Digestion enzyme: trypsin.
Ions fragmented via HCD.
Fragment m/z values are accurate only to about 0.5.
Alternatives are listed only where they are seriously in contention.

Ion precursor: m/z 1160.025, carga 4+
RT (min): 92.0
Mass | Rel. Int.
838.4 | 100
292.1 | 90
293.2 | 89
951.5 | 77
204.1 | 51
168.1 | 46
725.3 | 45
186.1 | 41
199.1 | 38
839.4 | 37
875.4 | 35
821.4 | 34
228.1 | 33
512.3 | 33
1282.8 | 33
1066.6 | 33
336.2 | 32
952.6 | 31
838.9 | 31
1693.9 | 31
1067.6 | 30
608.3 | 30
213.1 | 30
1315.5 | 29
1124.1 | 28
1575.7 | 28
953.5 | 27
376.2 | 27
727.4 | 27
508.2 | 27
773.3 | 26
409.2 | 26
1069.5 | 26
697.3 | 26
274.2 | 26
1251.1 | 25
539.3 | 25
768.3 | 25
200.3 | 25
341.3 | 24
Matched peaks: y22++ 1251.1, y23++ 1315.5, b5+ 539.3, b6+ 725.3, b7+ 838.4, b8+ 951.5, b9+ 1066.6, y2-H2O+ 228.1, y3-NH3+ 376.2, b7-NH3+ 821.4, a6+ 697.3, b8+ M+1 952.6
Sequence: GNDDHWIIDTDYETYAVQYSCRLLNLDGTCADSYSFVFAR
Confidence in the match: 0.60
Other candidates: another sequence or form (prob. 0.40)
Neutral mass: 4636.071 Da